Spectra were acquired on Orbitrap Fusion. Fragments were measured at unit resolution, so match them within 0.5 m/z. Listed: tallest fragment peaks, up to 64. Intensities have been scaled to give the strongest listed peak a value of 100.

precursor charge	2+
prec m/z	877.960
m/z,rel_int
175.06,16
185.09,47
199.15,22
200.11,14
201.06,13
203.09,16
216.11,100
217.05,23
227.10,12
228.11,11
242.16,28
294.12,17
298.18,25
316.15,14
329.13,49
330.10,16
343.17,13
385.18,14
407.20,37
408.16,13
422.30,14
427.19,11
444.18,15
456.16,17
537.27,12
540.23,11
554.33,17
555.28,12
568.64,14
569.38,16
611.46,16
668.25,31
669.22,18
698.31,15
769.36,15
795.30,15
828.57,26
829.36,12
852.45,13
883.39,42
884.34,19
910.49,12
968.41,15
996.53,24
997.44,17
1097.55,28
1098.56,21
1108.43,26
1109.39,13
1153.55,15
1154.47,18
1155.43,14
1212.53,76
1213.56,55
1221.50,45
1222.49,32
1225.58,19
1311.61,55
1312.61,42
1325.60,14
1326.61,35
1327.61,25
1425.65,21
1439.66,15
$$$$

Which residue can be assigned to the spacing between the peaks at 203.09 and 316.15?
The gap is 113.06, which matches leucine or isoleucine (L/I), residue mass 113.08.

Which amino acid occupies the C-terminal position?
Arginine, R.

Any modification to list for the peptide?
Yes, record a heavy SILAC label on R16.

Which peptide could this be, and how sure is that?
TTLQVDTLNAELAAER(+10) (prob. 99%)

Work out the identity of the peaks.
m/z 175.06: a_2
m/z 185.09: y_1
m/z 203.09: b_2
m/z 298.18: b_3-H2O
m/z 316.15: b_3
m/z 385.18: y_3
m/z 427.19: b_4-NH3
m/z 444.18: b_4
m/z 456.16: y_4
m/z 569.38: y_5
m/z 698.31: y_6
m/z 769.36: y_7
m/z 883.39: y_8
m/z 884.34: y_8 isotope
m/z 968.41: b_9-H2O
m/z 996.53: y_9
m/z 997.44: y_9 isotope
m/z 1097.55: y_10
m/z 1098.56: y_10 isotope
m/z 1212.53: y_11
m/z 1213.56: y_11 isotope
m/z 1311.61: y_12
m/z 1312.61: y_12 isotope
m/z 1439.66: y_13

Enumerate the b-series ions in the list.
b2, b3 and b4.

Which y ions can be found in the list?
y1, y3, y4, y5, y6, y7, y8, y9, y10, y11, y12 and y13.